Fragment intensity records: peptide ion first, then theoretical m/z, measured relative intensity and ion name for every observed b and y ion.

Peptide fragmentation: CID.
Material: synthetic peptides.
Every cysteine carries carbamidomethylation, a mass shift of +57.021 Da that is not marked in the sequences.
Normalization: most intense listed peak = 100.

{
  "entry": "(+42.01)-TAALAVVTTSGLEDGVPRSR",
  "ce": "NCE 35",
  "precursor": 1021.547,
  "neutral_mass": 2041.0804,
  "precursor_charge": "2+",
  "data": [[286.140,3,"b3"],[399.224,34,"b4"],[470.261,49,"b5"],[515.305,41,"y4"],[543.289,1,"y10^2+"],[569.329,36,"b6"],[614.373,1,"y5"],[637.328,3,"y12^2+"],[668.398,19,"b7"],[671.395,100,"y6"],[687.852,5,"y13^2+"],[737.386,4,"y14^2+"],[769.445,13,"b8"],[786.422,13,"y7"],[786.921,4,"y15^2+"],[822.439,3,"y16^2+"],[870.493,2,"b9"],[878.981,3,"y17^2+"],[890.976,2,"b18^2+"],[914.500,3,"y18^2+"],[915.464,2,"y8"],[934.492,2,"b19^2+"],[950.018,2,"y19^2+"],[957.525,6,"b10"],[1085.570,3,"y10"],[1127.631,1,"b12"],[1172.602,2,"y11"],[1256.673,6,"b13"],[1273.650,2,"y12"],[1374.697,4,"y13"],[1428.722,1,"b15"],[1473.766,3,"y14"],[1572.834,1,"y15"],[1780.944,3,"b18"],[1867.976,4,"b19"]]
}

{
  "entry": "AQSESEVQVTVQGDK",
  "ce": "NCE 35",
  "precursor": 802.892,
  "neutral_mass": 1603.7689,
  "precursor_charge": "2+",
  "data": [[262.140,2,"y2"],[287.135,3,"b3"],[319.161,15,"y3"],[373.706,1,"y7^2+"],[416.178,6,"b4"],[437.735,2,"y8^2+"],[447.220,29,"y4"],[487.269,3,"y9^2+"],[503.210,4,"b5"],[546.288,27,"y5"],[551.791,1,"y10^2+"],[595.307,2,"y11^2+"],[632.252,13,"b6"],[647.336,100,"y6"],[659.828,5,"y12^2+"],[703.344,23,"y13^2+"],[731.321,35,"b7"],[746.404,55,"y7"],[767.373,12,"y14^2+"],[859.379,16,"b8"],[874.463,88,"y8"],[958.448,52,"b9"],[973.531,48,"y9"],[1059.495,18,"b10"],[1102.574,21,"y10"],[1158.564,15,"b11"],[1189.606,37,"y11"],[1286.622,14,"b12"],[1318.649,12,"y12"],[1343.644,3,"b13"],[1405.681,39,"y13"],[1458.671,13,"b14"]]
}

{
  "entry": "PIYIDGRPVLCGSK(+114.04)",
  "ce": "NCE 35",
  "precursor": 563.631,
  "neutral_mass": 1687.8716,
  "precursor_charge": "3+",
  "data": [[211.144,11,"b2"],[261.156,9,"y1"],[348.188,3,"y2"],[374.207,8,"b3"],[405.209,6,"y3"],[408.224,5,"b7^2+"],[487.292,13,"b4"],[506.285,6,"b9^2+"],[515.777,5,"y8^2+"],[544.287,100,"y9^2+"],[602.318,42,"b5"],[642.842,3,"b11^2+"],[658.343,17,"y11^2+"],[659.340,2,"b6"],[671.353,4,"b12^2+"],[678.324,4,"y5"],[714.869,10,"b13^2+"],[739.875,76,"y12^2+"],[796.417,9,"y13^2+"],[815.441,1,"b7"],[874.445,5,"y7"]]
}

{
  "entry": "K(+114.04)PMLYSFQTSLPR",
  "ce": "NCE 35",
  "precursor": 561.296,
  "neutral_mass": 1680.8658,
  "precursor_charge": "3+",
  "data": [[272.172,9,"y2"],[287.171,1,"y5^2+"],[340.198,1,"b2"],[351.201,4,"y6^2+"],[385.256,8,"y3"],[417.713,2,"b6^2+"],[424.735,4,"y7^2+"],[468.251,5,"y8^2+"],[471.238,1,"b3"],[472.288,20,"y4"],[491.247,7,"b7^2+"],[549.783,100,"y9^2+"],[555.276,1,"b8^2+"],[573.336,30,"y5"],[584.322,4,"b4"],[605.800,8,"b9^2+"],[606.325,6,"y10^2+"],[649.316,4,"b10^2+"],[701.394,11,"y6"],[705.858,4,"b11^2+"],[747.386,8,"b5"],[834.418,8,"b6"],[981.486,5,"b7"],[1109.545,1,"b8"]]
}

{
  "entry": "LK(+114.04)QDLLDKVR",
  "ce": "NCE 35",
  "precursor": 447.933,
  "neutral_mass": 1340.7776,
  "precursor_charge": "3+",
  "data": [[175.119,3,"y1"],[201.645,5,"y3^2+"],[242.648,3,"b3^2+"],[259.158,5,"y4^2+"],[274.187,7,"y2"],[300.161,1,"b4^2+"],[315.700,13,"y5^2+"],[356.229,10,"b2"],[356.703,2,"b5^2+"],[372.242,100,"y6^2+"],[402.282,14,"y3"],[413.245,2,"b6^2+"],[470.759,1,"b7^2+"],[484.288,11,"b3"],[493.785,34,"y8^2+"],[517.309,44,"y4"],[584.340,3,"b9^2+"],[599.315,32,"b4"],[614.854,53,"y9^2+"],[630.393,15,"y5"],[712.399,17,"b5"],[825.483,3,"b6"],[940.510,3,"b7"]]
}

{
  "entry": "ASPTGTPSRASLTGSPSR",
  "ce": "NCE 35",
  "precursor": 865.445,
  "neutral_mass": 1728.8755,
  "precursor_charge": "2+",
  "data": [[357.177,4,"b4"],[359.204,17,"y3"],[428.220,13,"b9^2+"],[446.236,9,"y4"],[463.738,4,"b10^2+"],[503.257,17,"y5"],[507.254,9,"b11^2+"],[515.246,13,"b6"],[516.283,9,"y10^2+"],[604.305,26,"y6"],[608.326,30,"y12^2+"],[614.320,4,"b13^2+"],[658.849,9,"y13^2+"],[686.347,4,"b15^2+"],[687.360,26,"y14^2+"],[699.331,9,"b8"],[717.389,17,"y7"],[734.873,22,"b16^2+"],[737.884,13,"y15^2+"],[778.389,100,"b17^2+"],[786.410,52,"y16^2+"],[804.421,43,"y8"],[829.926,48,"y17^2+"],[855.432,13,"b9"],[875.458,30,"y9"],[926.469,9,"b10"],[1013.501,9,"b11"],[1126.585,22,"b12"],[1215.644,4,"y12"],[1227.633,9,"b13"],[1284.654,13,"b14"],[1371.686,35,"b15"],[1373.713,13,"y14"],[1555.771,26,"b17"]]
}

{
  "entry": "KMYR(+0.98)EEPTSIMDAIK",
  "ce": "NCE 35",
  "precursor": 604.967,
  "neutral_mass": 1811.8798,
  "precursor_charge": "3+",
  "data": [[260.143,3,"b2"],[331.234,6,"y3"],[345.696,2,"y6^2+"],[355.171,1,"b5^2+"],[389.212,8,"y7^2+"],[419.692,13,"b6^2+"],[423.206,4,"b3"],[446.261,9,"y4"],[468.218,3,"b7^2+"],[488.263,100,"y9^2+"],[518.742,13,"b8^2+"],[552.784,16,"y10^2+"],[562.258,11,"b9^2+"],[577.301,53,"y5"],[580.291,6,"b4"],[618.800,8,"b10^2+"],[684.320,5,"b11^2+"],[690.385,23,"y6"],[695.848,4,"y12^2+"],[709.334,14,"b5"],[741.834,1,"b12^2+"],[777.417,36,"y7"],[833.894,37,"b14^2+"],[838.376,68,"b6"],[842.900,2,"y14^2+"],[878.465,7,"y8"],[975.518,20,"y9"],[1036.477,5,"b8"],[1123.509,2,"b9"]]
}

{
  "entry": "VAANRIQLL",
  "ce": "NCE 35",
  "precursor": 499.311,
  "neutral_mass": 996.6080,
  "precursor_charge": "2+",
  "data": [[171.113,8,"b2"],[242.150,7,"b3"],[245.186,30,"y2"],[313.193,1,"b6^2+"],[356.193,6,"b4"],[373.245,11,"y3"],[377.222,16,"b7^2+"],[414.259,17,"y7^2+"],[433.764,100,"b8^2+"],[449.777,6,"y8^2+"],[486.329,7,"y4"],[512.294,11,"b5"],[625.378,34,"b6"],[642.430,4,"y5"],[753.437,70,"b7"],[756.473,9,"y6"],[827.510,36,"y7"],[866.521,12,"b8"],[898.547,5,"y8"]]
}

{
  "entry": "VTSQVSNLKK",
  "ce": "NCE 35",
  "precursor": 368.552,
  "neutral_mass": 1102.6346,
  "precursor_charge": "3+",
  "data": [[138.108,1,"y2^2+"],[201.123,14,"b2"],[251.671,1,"y4^2+"],[344.721,1,"y6^2+"],[408.751,1,"y7^2+"],[416.214,1,"b4"],[452.267,100,"y8^2+"],[502.335,2,"y4"],[502.790,36,"y9^2+"],[589.367,2,"y5"]]
}

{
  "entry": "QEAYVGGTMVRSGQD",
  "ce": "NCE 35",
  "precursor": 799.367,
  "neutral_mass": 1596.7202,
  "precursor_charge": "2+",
  "data": [[258.108,4,"b2"],[262.103,2,"y2"],[329.146,3,"b3"],[406.157,7,"y4"],[447.211,13,"y8^2+"],[475.722,12,"y9^2+"],[492.209,9,"b4"],[553.767,15,"y11^2+"],[562.258,38,"y5"],[591.277,19,"b5"],[596.793,3,"b11^2+"],[635.298,12,"y12^2+"],[640.309,5,"b12^2+"],[648.299,7,"b6"],[661.326,16,"y6"],[670.817,6,"y13^2+"],[705.320,16,"b7"],[732.849,50,"b14^2+"],[735.338,8,"y14^2+"],[792.367,9,"y7"],[893.415,7,"y8"],[937.408,7,"b9"],[950.436,27,"y9"],[1007.457,100,"y10"],[1036.477,4,"b10"],[1106.526,24,"y11"],[1192.578,6,"b11"],[1269.589,11,"y12"],[1336.631,2,"b13"],[1340.626,14,"y13"]]
}

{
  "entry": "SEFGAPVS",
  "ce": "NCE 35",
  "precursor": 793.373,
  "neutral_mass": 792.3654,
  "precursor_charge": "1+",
  "data": [[302.171,88,"y3"],[364.150,2,"b3"],[373.208,5,"y4"],[430.230,6,"y5"],[492.209,55,"b5"],[577.298,43,"y6"],[589.262,7,"b6"],[688.330,100,"b7"]]
}

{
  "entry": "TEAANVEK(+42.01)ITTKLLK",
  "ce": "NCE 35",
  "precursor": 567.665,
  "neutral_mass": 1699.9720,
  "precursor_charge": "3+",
  "data": [[231.098,7,"b2"],[558.355,3,"y9^2+"],[607.890,1,"y10^2+"],[664.911,3,"y11^2+"],[700.430,7,"y12^2+"],[735.948,100,"y13^2+"],[800.469,5,"y14^2+"]]
}

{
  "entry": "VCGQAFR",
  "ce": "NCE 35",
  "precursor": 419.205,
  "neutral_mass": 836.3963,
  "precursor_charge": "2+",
  "data": [[175.119,3,"y1"],[260.106,34,"b2"],[261.145,2,"y4^2+"],[317.128,1,"b3"],[322.187,4,"y2"],[369.671,30,"y6^2+"],[393.224,7,"y3"],[445.186,2,"b4"],[516.224,2,"b5"],[521.283,4,"y4"],[578.305,100,"y5"],[663.292,2,"b6"],[738.335,12,"y6"]]
}

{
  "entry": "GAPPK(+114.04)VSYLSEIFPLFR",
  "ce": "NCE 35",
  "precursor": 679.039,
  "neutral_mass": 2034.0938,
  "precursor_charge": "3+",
  "data": [[226.119,1,"b3"],[266.666,6,"y4^2+"],[322.187,6,"y2"],[323.171,2,"b4"],[340.200,11,"y5^2+"],[396.742,3,"y6^2+"],[435.271,6,"y3"],[457.740,1,"b8^2+"],[461.263,2,"y7^2+"],[504.779,15,"y8^2+"],[514.282,11,"b9^2+"],[532.324,100,"y4"],[557.798,24,"b10^2+"],[561.321,5,"y9^2+"],[565.309,8,"b5"],[622.320,26,"b11^2+"],[642.853,7,"y10^2+"],[664.378,21,"b6"],[735.903,2,"y12^2+"],[751.410,3,"b7"],[752.396,28,"b13^2+"],[792.477,45,"y6"],[800.922,1,"b14^2+"],[857.464,5,"b15^2+"],[905.499,11,"y14^2+"],[914.473,3,"b8"],[921.519,13,"y7"],[930.998,3,"b16^2+"],[954.025,29,"y15^2+"],[989.543,1,"y16^2+"],[1008.551,14,"y8"],[1027.557,7,"b9"],[1114.589,2,"b10"],[1243.632,2,"b11"]]
}